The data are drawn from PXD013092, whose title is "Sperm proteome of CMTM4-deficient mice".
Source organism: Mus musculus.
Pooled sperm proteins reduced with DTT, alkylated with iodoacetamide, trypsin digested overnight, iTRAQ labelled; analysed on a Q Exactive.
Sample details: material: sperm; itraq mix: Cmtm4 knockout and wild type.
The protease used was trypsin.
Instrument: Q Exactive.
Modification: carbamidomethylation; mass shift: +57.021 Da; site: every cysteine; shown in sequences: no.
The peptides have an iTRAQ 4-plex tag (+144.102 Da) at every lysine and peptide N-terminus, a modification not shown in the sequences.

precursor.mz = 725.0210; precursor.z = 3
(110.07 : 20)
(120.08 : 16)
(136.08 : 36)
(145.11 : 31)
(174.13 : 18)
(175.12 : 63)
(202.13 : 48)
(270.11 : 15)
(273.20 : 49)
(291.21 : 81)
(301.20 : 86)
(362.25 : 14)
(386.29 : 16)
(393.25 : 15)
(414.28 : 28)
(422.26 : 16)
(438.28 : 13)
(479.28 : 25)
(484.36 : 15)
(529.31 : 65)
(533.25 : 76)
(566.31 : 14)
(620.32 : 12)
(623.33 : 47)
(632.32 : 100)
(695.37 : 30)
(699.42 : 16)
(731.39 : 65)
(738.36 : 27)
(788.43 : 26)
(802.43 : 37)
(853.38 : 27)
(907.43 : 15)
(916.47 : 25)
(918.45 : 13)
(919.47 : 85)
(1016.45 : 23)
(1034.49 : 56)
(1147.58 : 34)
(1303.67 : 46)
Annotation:
m/z 136.08: imm(Y)
m/z 145.11: whole tag
m/z 273.20: y1-H2O
m/z 291.21: y1
m/z 422.26: y2
m/z 479.28: y3
m/z 533.25: b3
m/z 566.31: y4
m/z 623.33: y5
m/z 632.32: b4
m/z 731.39: b5
m/z 738.36: y6
m/z 802.43: b6
m/z 853.38: y7
m/z 916.47: b7
m/z 1016.45: y8
Candidate peptides:
#1 MQEVVANLQYDDGSGMK [99%]
Matched intensity: 47%
Bond coverage: 13 of 16
Protein's organism: Mus musculus
Order taken from the database: M1-E3, L8-Q9